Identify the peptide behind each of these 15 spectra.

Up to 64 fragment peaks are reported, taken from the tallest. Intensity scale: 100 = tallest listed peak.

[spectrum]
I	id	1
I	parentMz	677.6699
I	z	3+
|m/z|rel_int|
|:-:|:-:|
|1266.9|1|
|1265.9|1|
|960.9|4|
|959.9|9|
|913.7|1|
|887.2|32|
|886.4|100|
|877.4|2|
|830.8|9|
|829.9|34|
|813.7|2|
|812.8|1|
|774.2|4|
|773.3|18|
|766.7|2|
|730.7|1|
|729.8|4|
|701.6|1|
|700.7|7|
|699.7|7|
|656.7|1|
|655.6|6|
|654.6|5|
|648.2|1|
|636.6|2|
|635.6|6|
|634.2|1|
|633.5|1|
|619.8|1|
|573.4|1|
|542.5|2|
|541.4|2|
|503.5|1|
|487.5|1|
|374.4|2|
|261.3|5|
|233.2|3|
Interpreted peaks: 635.6 = y5, 729.8 = y11^2+, 959.9 = y15^2+, 261.3 = b2, 374.4 = b3, 233.2 = a2, 636.6 = y5 isotope
ID: LFILSYHDEFMPYLDK
Estimated probability: 90%
Modifications: none | Chemical formula: C98H139N19O26S | Error: +1.0 ppm | Explained intensity: 11%

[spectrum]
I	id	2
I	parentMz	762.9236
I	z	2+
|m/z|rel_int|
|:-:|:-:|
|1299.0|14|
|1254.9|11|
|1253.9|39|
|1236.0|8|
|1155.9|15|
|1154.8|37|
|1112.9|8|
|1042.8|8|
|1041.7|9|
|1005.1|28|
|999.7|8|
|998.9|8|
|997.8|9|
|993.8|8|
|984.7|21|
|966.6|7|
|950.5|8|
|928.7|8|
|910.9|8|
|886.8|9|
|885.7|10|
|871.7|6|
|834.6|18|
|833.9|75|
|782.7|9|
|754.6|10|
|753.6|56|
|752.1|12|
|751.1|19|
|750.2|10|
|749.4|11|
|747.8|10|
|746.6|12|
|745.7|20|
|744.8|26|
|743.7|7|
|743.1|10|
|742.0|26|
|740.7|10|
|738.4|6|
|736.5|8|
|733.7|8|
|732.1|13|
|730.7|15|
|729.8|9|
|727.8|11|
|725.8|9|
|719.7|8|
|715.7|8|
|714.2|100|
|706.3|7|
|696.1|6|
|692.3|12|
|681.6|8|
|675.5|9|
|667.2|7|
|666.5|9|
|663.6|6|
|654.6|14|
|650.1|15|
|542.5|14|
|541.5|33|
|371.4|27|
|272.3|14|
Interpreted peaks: 272.3 = y2, 371.4 = y3, 541.5 = y5, 654.6 = y6, 782.7 = y7, 910.9 = y8, 997.8 = y9, 1112.9 = y10, 1299.0 = y12, 650.1 = y12^2+, 743.7 = b7, 871.7 = b8, 984.7 = b9, 1041.7 = b10, 1154.8 = b11, 1253.9 = b12, 966.6 = b9-H2O, 1236.0 = b12-H2O, 753.6 = prec-H2O^2+, 542.5 = y5 isotope, 1042.8 = b10 isotope, 1155.9 = b11 isotope, 1254.9 = b12 isotope
ID: LIGEDSQQIGIVPR
Estimated probability: 99%
Modifications: none | Chemical formula: C66H113N19O22 | Error: +1.2 ppm | Explained intensity: 39%

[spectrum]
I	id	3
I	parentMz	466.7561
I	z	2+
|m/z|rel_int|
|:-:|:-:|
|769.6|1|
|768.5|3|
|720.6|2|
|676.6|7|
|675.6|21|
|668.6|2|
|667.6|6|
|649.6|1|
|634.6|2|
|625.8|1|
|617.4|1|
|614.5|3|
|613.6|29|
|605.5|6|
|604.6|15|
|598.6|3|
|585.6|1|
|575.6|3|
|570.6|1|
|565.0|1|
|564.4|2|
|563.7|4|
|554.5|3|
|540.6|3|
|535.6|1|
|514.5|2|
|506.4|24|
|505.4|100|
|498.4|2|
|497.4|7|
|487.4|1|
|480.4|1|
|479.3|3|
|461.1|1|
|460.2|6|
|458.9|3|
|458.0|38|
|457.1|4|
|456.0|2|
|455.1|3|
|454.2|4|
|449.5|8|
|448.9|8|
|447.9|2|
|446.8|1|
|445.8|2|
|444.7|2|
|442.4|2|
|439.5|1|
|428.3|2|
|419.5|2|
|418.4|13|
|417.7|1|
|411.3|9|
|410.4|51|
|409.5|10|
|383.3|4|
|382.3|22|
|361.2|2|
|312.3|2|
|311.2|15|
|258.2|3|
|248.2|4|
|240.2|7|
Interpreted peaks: 248.2 = y2, 418.4 = y4, 505.4 = y5, 604.6 = y6, 675.6 = y7, 258.2 = b2, 240.2 = b2-H2O, 311.2 = b3-H2O, 410.4 = b4-H2O, 497.4 = b5-H2O, 768.5 = b8-H2O, 458.0 = prec-H2O^2+, 419.5 = y4 isotope, 506.4 = y5 isotope, 605.5 = y6 isotope, 676.6 = y7 isotope, 769.6 = b8-H2O isotope
ID: EQAVSGLTK
Estimated probability: 99%
Modifications: none | Chemical formula: C39H69N11O15 | Error: +0.2 ppm | Explained intensity: 64%

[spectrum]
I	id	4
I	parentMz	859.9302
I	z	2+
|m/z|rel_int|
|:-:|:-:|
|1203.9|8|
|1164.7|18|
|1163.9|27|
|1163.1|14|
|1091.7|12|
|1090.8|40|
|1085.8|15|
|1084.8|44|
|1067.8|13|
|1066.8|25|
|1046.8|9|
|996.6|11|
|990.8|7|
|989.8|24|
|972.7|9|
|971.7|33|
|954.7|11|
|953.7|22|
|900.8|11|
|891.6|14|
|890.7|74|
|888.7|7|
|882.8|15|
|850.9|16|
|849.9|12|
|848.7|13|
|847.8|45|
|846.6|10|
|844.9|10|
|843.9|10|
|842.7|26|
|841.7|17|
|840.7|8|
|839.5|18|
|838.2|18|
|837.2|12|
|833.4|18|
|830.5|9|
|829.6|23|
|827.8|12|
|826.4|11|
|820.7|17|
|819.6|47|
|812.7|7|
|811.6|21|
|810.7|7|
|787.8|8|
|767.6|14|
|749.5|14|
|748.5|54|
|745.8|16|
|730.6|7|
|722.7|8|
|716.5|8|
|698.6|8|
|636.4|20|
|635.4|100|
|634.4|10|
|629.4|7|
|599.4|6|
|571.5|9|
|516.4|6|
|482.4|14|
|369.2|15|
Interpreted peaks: 635.4 = y5, 748.5 = y6, 819.6 = y7, 890.7 = y8, 989.8 = y9, 1090.8 = y10, 1203.9 = y11, 516.4 = b5, 629.4 = b6, 829.6 = b8, 900.8 = b9, 971.7 = b10, 1084.8 = b11, 811.6 = b8-H2O, 953.7 = b10-H2O, 1066.8 = b11-H2O, 636.4 = y5 isotope, 749.5 = y6 isotope, 812.7 = b8-H2O isotope, 820.7 = y7 isotope, 830.5 = b8 isotope, 891.6 = y8 isotope, 954.7 = b10-H2O isotope, 972.7 = b10 isotope, 990.8 = y9 isotope, 1067.8 = b11-H2O isotope, 1085.8 = b11 isotope, 1091.7 = y10 isotope
ID: ITDADITVAALPM(+15.99)DEK
Estimated probability: 90%
Modifications: oxidation on M13 | Chemical formula: C73H123N17O28S | Error: +0.8 ppm | Explained intensity: 59%

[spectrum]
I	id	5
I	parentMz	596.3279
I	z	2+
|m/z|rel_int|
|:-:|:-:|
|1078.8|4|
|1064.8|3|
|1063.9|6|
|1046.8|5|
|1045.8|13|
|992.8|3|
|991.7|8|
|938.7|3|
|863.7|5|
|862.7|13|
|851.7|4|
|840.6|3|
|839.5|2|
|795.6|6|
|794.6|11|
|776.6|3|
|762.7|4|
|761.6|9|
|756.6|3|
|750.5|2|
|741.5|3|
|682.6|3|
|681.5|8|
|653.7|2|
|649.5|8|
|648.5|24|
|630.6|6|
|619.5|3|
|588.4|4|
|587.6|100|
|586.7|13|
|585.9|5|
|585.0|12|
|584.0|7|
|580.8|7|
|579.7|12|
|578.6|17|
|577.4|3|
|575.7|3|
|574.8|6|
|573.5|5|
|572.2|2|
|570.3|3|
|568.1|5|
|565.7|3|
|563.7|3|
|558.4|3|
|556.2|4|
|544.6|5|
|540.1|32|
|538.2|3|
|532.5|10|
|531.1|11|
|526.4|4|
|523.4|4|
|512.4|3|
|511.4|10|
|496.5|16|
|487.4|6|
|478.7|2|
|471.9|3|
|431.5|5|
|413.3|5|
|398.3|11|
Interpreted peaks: 398.3 = y4, 511.4 = y5, 648.5 = y6, 761.6 = y7, 862.7 = y8, 991.7 = y9, 496.5 = y9^2+, 1078.8 = y10, 540.1 = y10^2+, 431.5 = b4, 544.6 = b5, 681.5 = b6, 794.6 = b7, 851.7 = b8, 1045.8 = b10, 531.1 = y10-H2O^2+, 413.3 = b4-H2O, 526.4 = b5-H2O, 776.6 = b7-H2O, 587.6 = prec-H2O^2+, 512.4 = y5 isotope, 649.5 = y6 isotope, 682.6 = b6 isotope, 762.7 = y7 isotope, 795.6 = b7 isotope, 863.7 = y8 isotope, 992.8 = y9 isotope, 1046.8 = b10 isotope
ID: ISETLHIGGHK
Estimated probability: 99%
Modifications: none | Chemical formula: C52H86N16O16 | Error: +0.4 ppm | Explained intensity: 65%

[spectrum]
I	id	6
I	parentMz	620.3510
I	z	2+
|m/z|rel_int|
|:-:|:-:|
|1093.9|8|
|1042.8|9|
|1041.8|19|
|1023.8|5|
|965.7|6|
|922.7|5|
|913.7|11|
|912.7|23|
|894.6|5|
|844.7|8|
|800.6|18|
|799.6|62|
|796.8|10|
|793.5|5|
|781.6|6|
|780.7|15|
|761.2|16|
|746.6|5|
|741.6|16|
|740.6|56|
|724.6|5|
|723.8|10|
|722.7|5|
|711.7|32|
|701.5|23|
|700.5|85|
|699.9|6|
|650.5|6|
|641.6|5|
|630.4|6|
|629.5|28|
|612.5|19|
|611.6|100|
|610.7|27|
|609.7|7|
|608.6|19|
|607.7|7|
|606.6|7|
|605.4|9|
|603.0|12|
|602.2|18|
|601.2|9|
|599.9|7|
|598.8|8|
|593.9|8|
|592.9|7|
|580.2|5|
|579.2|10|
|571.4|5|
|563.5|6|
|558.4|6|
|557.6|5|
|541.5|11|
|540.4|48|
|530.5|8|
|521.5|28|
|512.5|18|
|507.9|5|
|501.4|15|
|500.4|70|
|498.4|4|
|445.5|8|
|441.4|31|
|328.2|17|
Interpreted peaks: 500.4 = y5, 629.5 = y6, 700.5 = y7, 799.6 = y8, 912.7 = y9, 1041.8 = y10, 521.5 = y10^2+, 441.4 = b4, 540.4 = b5, 740.6 = b7, 965.7 = b10, 1093.9 = b11, 1023.8 = y10-H2O, 722.7 = b7-H2O, 512.5 = a5, 501.4 = y5 isotope, 541.5 = b5 isotope, 630.4 = y6 isotope, 701.5 = y7 isotope, 741.6 = b7 isotope, 800.6 = y8 isotope, 913.7 = y9 isotope, 1042.8 = y10 isotope
ID: VVEIVAEPGAQK
Estimated probability: 99%
Modifications: none | Chemical formula: C55H94N14O18 | Error: +0.3 ppm | Explained intensity: 55%

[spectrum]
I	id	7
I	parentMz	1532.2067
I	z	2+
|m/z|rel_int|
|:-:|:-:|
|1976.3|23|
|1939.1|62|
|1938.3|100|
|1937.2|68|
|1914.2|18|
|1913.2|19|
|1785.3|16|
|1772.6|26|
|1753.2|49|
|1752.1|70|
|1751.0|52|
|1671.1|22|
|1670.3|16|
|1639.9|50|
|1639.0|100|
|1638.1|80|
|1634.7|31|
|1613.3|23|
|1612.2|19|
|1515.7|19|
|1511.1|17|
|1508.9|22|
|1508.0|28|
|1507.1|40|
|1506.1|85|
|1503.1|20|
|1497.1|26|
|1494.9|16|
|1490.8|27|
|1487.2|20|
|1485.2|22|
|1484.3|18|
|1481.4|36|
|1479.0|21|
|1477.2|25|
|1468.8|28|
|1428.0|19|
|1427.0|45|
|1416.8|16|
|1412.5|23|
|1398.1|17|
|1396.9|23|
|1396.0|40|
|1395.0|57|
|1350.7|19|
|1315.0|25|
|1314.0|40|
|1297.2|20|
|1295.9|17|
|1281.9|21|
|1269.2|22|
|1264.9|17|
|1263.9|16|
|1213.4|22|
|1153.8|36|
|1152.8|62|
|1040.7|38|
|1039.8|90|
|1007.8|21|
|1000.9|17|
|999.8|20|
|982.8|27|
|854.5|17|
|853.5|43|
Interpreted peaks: 853.5 = y7, 1039.8 = y9, 1152.8 = y10, 1395.0 = y12, 1638.1 = y14, 1751.0 = y15, 1937.2 = y16, 999.8 = b9, 1314.0 = b11, 1427.0 = b12, 1295.9 = b11-H2O, 982.8 = b9-NH3 or y8, 854.5 = y7 isotope, 1040.7 = y9 isotope, 1153.8 = y10 isotope, 1315.0 = b11 isotope, 1396.0 = y12 isotope, 1428.0 = b12 isotope, 1639.0 = y14 isotope, 1752.1 = y15 isotope, 1938.3 = y16 isotope
ID: IEDAVEQTIQWLDQNQLGEADEFEDK
Estimated probability: 90%
Modifications: none | Chemical formula: C132H199N33O51 | Error: -0.1 ppm | Explained intensity: 49%

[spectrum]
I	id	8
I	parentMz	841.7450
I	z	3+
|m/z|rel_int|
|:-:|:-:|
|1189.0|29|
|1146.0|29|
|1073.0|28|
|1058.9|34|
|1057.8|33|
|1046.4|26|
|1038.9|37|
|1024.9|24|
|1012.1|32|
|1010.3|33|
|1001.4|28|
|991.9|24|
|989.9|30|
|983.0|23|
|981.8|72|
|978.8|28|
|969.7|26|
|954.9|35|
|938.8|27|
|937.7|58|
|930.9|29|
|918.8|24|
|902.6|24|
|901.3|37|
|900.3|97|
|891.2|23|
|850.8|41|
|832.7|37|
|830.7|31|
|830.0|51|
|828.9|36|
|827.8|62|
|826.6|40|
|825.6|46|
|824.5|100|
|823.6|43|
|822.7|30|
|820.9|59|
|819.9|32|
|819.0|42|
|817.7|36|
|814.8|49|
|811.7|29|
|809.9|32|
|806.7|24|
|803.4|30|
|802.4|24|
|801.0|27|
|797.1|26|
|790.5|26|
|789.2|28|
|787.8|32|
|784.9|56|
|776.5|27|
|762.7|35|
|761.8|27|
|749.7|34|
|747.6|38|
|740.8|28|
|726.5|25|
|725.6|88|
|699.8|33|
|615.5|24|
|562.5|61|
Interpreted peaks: 562.5 = y6, 725.6 = y7, 824.5 = y8, 937.7 = y9, 615.5 = b6, 850.8 = b17^2+, 900.3 = b18^2+, 981.8 = b19^2+, 1010.3 = b20^2+, 1038.9 = b21^2+, 1146.0 = b23^2+, 902.6 = y18-H2O^2+, 891.2 = b18-H2O^2+, 1001.4 = b20-H2O^2+, 825.6 = y8 isotope, 938.8 = y9 isotope
ID: EAEDVASQIEELGGSALVYGGDVSK
Estimated probability: 90%
Modifications: none | Chemical formula: C107H171N27O43 | Error: +4.3 ppm | Explained intensity: 33%

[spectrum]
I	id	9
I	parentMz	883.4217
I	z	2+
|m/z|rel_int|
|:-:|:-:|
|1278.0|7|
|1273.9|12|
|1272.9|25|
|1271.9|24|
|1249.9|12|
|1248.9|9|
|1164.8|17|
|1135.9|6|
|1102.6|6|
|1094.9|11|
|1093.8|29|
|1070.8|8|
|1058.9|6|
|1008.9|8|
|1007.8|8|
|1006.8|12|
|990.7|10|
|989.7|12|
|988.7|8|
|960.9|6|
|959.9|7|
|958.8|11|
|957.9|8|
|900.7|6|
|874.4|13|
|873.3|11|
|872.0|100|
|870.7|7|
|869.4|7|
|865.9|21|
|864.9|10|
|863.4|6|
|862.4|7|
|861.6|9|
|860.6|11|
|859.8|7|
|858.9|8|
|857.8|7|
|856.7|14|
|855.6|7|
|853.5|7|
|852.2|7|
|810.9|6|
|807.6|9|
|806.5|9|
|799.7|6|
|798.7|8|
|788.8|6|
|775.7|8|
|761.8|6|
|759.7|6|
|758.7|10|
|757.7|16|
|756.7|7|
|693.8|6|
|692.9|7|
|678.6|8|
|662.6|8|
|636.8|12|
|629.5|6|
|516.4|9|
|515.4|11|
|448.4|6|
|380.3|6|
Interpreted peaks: 678.6 = y5, 1006.8 = y8, 1093.8 = y9, 1164.8 = y10, 1278.0 = y11, 761.8 = y13^2+, 860.6 = y7-NH3, 988.7 = y8-H2O, 1070.8 = b10-H2O, 989.7 = y8-NH3 or a9, 1007.8 = y8 isotope, 1094.9 = y9 isotope
ID: FPEDLASEQANEFLR
Estimated probability: 90%
Modifications: none | Chemical formula: C78H116N20O27 | Error: -1.7 ppm | Explained intensity: 20%

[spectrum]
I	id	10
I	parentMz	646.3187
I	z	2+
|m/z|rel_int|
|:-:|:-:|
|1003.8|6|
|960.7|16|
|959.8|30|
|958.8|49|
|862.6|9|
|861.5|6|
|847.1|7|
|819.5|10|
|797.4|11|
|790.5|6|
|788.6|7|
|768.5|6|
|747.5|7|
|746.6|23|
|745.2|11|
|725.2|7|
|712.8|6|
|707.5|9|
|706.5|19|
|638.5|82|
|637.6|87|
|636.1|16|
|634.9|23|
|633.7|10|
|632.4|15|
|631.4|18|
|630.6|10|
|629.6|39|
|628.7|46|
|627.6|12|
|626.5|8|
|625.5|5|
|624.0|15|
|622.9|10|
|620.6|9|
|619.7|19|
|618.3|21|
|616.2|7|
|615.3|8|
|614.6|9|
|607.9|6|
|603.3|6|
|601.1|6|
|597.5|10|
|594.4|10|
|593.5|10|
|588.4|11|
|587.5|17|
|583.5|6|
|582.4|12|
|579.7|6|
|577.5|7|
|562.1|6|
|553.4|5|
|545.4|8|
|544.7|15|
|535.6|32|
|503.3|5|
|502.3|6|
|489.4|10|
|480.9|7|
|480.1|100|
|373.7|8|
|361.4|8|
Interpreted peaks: 489.4 = y4, 746.6 = y6, 861.5 = y7, 958.8 = y8, 480.1 = y8^2+, 544.7 = y9^2+, 1003.8 = b9, 637.6 = prec-H2O^2+, 747.5 = y6 isotope, 959.8 = y8 isotope
ID: GFEPDKETVNR
Estimated probability: 99%
Modifications: none | Chemical formula: C55H86N16O20 | Error: +1.9 ppm | Explained intensity: 32%

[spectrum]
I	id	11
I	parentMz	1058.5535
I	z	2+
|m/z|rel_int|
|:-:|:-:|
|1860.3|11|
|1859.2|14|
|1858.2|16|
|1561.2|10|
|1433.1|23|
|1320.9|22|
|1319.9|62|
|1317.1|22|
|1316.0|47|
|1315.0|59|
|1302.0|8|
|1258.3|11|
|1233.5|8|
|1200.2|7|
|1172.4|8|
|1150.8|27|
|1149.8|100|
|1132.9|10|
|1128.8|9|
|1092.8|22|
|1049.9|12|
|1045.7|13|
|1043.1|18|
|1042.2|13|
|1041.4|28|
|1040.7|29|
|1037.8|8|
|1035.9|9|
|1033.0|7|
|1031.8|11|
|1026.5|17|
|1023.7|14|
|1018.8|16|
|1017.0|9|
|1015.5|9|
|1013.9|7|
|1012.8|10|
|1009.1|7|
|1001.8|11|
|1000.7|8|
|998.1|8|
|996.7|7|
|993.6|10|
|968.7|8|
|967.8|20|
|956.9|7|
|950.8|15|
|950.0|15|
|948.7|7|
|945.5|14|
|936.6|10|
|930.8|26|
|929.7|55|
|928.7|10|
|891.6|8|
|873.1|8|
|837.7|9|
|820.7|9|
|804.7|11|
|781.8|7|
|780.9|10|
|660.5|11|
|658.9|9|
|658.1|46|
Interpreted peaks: 804.7 = y9, 891.6 = y10, 948.7 = y11, 1092.8 = y13, 1149.8 = y14, 1319.9 = y16, 1433.1 = y17, 945.5 = y21^2+, 967.8 = b9, 837.7 = b8-NH3, 996.7 = a10, 660.5 = y7 or y16^2+, 1049.9 = prec-H2O^2+, 968.7 = b9 isotope, 1320.9 = y16 isotope
ID: QVLSQQLGIGGSGSGSGANLSAK
Estimated probability: 99%
Modifications: none | Chemical formula: C87H150N28O33 | Error: +0.2 ppm | Explained intensity: 31%

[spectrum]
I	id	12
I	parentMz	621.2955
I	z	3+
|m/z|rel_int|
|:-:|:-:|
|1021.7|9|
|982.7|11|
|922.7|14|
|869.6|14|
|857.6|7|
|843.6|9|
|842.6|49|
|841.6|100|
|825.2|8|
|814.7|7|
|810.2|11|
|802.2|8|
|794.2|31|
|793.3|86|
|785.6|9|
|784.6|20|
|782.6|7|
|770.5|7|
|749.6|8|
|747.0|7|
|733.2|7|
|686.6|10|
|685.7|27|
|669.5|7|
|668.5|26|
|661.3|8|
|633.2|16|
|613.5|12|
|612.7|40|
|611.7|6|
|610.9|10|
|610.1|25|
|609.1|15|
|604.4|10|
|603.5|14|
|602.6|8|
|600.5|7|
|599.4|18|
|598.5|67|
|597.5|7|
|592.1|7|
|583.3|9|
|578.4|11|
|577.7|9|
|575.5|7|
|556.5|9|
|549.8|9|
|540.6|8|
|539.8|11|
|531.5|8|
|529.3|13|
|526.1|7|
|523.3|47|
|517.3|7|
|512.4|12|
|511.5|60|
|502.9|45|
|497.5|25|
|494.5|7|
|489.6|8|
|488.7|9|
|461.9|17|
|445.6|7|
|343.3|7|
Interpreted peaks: 598.5 = y6, 784.6 = y7, 841.6 = y8, 592.1 = y11^2+, 747.0 = y13^2+, 1021.7 = b8, 511.5 = b8^2+, 539.8 = b9^2+, 633.2 = b10^2+, 810.2 = b14^2+, 461.9 = b7^2+ or y9-H2O^2+, 922.7 = b7 or y9-H2O, 599.4 = y6 isotope, 785.6 = y7 isotope, 842.6 = y8 isotope
ID: MTHYFNQVGWPDAAPK
Estimated probability: 99%
Modifications: none | Chemical formula: C86H120N22O23S | Error: +1.6 ppm | Explained intensity: 37%

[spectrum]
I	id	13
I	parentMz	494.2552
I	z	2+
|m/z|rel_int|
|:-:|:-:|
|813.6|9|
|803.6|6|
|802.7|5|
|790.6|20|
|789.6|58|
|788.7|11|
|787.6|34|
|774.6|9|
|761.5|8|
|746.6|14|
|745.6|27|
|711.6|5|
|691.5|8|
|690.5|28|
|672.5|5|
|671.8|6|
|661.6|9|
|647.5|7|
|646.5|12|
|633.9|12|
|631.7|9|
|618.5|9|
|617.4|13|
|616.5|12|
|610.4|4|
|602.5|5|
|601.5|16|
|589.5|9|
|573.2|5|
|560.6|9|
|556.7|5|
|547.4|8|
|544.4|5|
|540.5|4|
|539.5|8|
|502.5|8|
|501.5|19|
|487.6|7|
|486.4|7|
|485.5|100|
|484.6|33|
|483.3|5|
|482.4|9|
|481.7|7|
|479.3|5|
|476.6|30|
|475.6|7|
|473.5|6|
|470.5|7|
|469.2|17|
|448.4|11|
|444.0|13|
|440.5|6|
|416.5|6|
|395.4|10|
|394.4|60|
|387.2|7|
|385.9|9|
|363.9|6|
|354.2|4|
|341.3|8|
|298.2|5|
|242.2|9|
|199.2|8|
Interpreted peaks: 416.5 = y3, 601.5 = y5, 787.6 = y6, 394.4 = y6^2+, 387.2 = b3, 813.6 = b7, 485.5 = prec-H2O^2+, 602.5 = y5 isotope, 788.7 = y6 isotope
ID: AEWGQQIR
Estimated probability: 95%
Modifications: none | Chemical formula: C43H66N14O13 | Error: +2.5 ppm | Explained intensity: 29%

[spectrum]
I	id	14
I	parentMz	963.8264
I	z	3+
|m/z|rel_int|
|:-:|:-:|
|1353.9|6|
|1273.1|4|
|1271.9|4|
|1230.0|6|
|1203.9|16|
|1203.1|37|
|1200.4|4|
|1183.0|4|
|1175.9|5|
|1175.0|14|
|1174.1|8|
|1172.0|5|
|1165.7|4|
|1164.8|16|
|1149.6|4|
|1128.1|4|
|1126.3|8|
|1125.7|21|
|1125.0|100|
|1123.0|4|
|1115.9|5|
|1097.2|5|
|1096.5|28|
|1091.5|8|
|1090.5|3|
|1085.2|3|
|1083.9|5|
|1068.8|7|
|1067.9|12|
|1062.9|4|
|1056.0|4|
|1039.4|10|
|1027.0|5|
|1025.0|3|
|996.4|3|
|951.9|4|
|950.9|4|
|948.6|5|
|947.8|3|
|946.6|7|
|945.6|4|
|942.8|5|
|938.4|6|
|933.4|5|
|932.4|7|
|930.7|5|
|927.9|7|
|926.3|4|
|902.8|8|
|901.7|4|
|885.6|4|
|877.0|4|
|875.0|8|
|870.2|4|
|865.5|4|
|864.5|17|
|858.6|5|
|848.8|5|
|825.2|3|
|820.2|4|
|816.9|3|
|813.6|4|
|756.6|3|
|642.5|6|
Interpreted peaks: 1067.9 = y21^2+, 1096.5 = y22^2+, 1125.0 = y23^2+, 1203.1 = y25^2+, 864.5 = y26^3+, 1039.4 = y20^2+ or b22-H2O^2+
ID: ALDWGVGGGPDLIVDDGGDATLLIHEGVK
Estimated probability: 90%
Modifications: none | Chemical formula: C128H201N33O43 | Error: +0.6 ppm | Explained intensity: 39%

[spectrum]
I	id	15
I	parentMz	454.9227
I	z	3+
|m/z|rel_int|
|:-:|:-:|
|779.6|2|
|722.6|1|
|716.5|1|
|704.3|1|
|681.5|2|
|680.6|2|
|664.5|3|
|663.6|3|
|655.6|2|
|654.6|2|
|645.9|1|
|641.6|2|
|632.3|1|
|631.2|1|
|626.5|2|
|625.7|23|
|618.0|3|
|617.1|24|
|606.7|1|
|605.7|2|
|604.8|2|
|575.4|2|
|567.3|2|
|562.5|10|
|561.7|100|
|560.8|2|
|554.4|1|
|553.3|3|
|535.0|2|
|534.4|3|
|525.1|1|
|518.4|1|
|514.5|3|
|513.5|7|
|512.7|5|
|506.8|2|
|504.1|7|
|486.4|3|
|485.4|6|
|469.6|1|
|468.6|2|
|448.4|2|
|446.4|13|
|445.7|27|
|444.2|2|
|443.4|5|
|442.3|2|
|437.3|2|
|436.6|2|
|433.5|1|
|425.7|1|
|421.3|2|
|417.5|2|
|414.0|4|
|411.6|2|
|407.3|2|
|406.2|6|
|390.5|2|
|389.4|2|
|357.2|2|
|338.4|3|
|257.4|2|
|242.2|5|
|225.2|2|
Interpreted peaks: 561.7 = y10^2+, 625.7 = y11^2+, 242.2 = b2, 357.2 = b3, 617.1 = y11-NH3^2+
ID: LQDAFFGAPIRK
Estimated probability: 99%
Modifications: none | Chemical formula: C64H99N17O16 | Error: +0.5 ppm | Explained intensity: 46%

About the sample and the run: Sampled organism(s): Selaginella moellendorffii. The enzyme used for digestion was trypsin. Data were collected on Orbitrap Fusion Lumos. Low-resolution MS/MS; allow 0.5 m/z on fragment masses.